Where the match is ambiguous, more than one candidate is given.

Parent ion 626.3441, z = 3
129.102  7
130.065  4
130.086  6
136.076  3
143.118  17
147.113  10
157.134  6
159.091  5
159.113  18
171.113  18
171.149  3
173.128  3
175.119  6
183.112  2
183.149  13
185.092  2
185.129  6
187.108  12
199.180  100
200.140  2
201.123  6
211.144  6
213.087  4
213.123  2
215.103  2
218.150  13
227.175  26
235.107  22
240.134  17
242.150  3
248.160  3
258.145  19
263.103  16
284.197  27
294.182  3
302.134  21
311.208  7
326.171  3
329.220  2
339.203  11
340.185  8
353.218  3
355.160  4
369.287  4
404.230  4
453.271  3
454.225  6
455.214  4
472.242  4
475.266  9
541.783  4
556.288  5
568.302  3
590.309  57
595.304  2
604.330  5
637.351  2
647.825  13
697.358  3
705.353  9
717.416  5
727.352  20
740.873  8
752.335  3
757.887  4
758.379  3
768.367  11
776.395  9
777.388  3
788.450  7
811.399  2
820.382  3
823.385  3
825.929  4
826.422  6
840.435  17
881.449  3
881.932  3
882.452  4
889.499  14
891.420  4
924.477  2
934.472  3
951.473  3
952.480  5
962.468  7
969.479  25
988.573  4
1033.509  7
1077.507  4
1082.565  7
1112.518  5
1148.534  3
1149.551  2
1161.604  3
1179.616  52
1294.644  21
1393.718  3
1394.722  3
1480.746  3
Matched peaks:
- y1, 147.113
- y2, 218.150
- y3, 404.230
- y4, 475.266
- y6, 727.352
- y7, 840.435
- y8, 969.479
- y9, 1082.565
- y9++, 541.783
- y10, 1179.616
- y10++, 590.309
- y11, 1294.644
- y11++, 647.825
- y12, 1393.718
- y12++, 697.358
- y13, 1480.746
- y13++, 740.873
- y15++, 825.929
- b2, 227.175
- b3, 284.197
- y1-H2O, 129.102
- y1-NH3, 130.086
- y2-H2O, 200.140
- y2-NH3, 201.123
- y8-H2O, 951.473
- y10-H2O, 1161.604
- a2, 199.180
- int. IG-CO, 143.118
- int. SV-CO, 159.113
- int. IG, 171.113
- int. PI-CO, 183.149
- int. DP-CO, 185.092
- int. SV, 187.108
- int. PI, 211.144
- int. DP, 213.087
- int. VD, 215.103
- int. GLS-H2O, 240.134
- int. GLS, 258.145
- int. SVD, 302.134
- int. DPI, 326.171
- int. PIE, 340.185
- int. PIEL, 453.271
- int. DPIE, 455.214
- int. PIELHD, 705.353
- immonium W, 159.091
- y12 M+1, 1394.722
Top hit: IIGLSVDPIELHDAWAK - 0.99
Elemental formula: C87H137N21O25
Calculated mass: 1876.0094 Da
Precursor error: +0.5 ppm
Explained intensity: 70%
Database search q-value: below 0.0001
Protein match: Anti-oxydant protein, AhpC/TSA family (FRAAL0302, Q0RTW8)
Residues: 66-82
Organism: Frankia alni
Measured neutral mass: 1876.010 Da
Order taken from the database: H12-D13
Likely also present: LALTDLHC[Carbamidomethyl]ALPDFAYR [z=3] - y1 175.119, b2 185.129, y4 556.288, y6 768.367, y7 881.449, y9 1112.518

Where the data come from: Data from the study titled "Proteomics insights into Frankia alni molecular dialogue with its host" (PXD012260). Organism(s): Frankia alni ACN14a. Conditions of this sample: strain: ACN14a. Enzyme: trypsin. Mass spectrometer used: Q Exactive.